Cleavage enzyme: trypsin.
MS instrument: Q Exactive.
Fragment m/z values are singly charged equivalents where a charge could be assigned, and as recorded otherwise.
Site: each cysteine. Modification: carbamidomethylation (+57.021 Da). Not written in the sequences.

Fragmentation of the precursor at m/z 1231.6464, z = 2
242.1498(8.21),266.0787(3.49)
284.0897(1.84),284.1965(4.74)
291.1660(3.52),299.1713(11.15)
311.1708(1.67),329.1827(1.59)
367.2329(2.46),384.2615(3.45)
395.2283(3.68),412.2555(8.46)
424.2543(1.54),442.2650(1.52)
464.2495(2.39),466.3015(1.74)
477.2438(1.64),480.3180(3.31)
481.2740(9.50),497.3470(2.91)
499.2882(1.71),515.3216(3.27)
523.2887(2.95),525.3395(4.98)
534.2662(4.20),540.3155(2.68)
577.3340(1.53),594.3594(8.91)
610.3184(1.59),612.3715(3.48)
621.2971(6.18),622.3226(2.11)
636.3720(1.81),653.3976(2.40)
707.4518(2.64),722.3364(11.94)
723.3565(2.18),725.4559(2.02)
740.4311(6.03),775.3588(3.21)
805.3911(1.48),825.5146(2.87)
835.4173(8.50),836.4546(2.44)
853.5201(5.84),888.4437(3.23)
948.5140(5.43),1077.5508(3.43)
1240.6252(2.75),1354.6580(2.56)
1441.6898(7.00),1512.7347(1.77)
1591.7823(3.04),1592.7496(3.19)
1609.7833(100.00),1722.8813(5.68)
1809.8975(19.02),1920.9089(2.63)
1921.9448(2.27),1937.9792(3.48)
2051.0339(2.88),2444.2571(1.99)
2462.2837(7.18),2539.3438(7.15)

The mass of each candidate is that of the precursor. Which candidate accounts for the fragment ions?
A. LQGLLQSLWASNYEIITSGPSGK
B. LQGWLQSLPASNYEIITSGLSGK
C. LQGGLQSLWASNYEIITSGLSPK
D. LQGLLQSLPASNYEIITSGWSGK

Result: D, LQGLLQSLPASNYEIITSGWSGK.

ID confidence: 99%
Peak annotations: 242.1498 (b2) | 284.1965 (internal GLL) | 291.1660 (y3) | 299.1713 (b3) | 311.1708 (internal LQS-H2O) | 329.1827 (internal LQS) | 384.2615 (a4) | 395.2283 (b4-NH3) | 412.2555 (b4) | 442.2650 (internal LLQS) | 477.2438 (y4) | 497.3470 (a5) | 525.3395 (b5) | 534.2662 (y5) | 621.2971 (y6) | 636.3720 (b6-NH3) | 653.3976 (b6) | 722.3364 (y7) | 740.4311 (b7) | 805.3911 (y15++) | 825.5146 (a8) | 835.4173 (y8) | 853.5201 (b8) | 948.5140 (y9) | 1077.5508 (y10) | 1240.6252 (y11) | 1354.6580 (y12) | 1441.6898 (y13) | 1512.7347 (y14) | 1591.7823 (y15-H2O) | 1592.7496 (y15-NH3) | 1609.7833 (y15) | 1722.8813 (y16) | 1809.8975 (y17) | 1920.9089 (y18-NH3) | 1937.9792 (y18) | 2051.0339 (y19) | 2462.2837 (p)